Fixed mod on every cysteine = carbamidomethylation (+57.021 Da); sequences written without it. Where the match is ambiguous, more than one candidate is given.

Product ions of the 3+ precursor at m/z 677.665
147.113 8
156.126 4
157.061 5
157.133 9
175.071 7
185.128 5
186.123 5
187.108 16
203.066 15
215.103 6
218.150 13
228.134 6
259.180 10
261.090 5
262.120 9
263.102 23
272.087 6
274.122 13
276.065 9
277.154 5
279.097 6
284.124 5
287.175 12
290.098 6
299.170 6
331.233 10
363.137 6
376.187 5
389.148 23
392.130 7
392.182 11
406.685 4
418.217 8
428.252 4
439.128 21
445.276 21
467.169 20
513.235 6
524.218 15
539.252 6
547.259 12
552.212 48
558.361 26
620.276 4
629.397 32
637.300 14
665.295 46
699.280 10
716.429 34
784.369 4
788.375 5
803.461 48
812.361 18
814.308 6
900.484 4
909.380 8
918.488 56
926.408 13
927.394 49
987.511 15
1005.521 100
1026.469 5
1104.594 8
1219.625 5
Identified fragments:
* 147.11 = y1
* 157.06 = int SS-H2O
* 157.13 = int AL-CO
* 175.07 = int SS
* 185.13 = int AL
* 187.11 = int VS
* 203.07 = int SD
* 215.10 = int N(deam)V
* 218.15 = y2
* 228.13 = int LN
* 263.10 = int FN(deam)
* 272.09 = int SDS-H2O
* 274.12 = b2
* 276.07 = int CD
* 277.15 = int YL
* 279.10 = int DY
* 290.10 = int SDS
* 299.17 = int ALN
* 331.23 = y3
* 376.19 = int LFN(deam)
* 389.15 = b3
* 392.18 = int DYL
* 428.25 = y4-NH3
* 439.13 = int CDY
* 445.28 = y4
* 524.22 = a4
* 539.25 = int DYLF
* 552.21 = b4
* 558.36 = y5
* 629.40 = y6
* 637.30 = a5
* 665.30 = b5
* 716.43 = y7
* 784.37 = a6
* 803.46 = y8
* 812.36 = b6
* 900.48 = y9-H2O
* 909.38 = b7-H2O
* 918.49 = y9
* 927.39 = b7
* 987.51 = y10-H2O
* 1005.52 = y10
* 1104.59 = y11
* 1219.63 = y12
Rank 1: ICDYLFN(deam)VSDSSALNLAK - 70% or ICDYLFNVSDSSALNLAK with an M+1 precursor - 30%
Deamidation and a 13C precursor both add about 1 Da.
Source protein: Double-stranded RNA-specific adenosine deaminase (ADAR, P55265) | Taxon: Homo sapiens | Neutral mass: 2029.973 Da

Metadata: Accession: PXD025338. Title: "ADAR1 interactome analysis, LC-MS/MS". The sample under study is from Homo sapiens. Digestion protease: trypsin. Mass spectrometer: Q Exactive. Fragmentation method: HCD.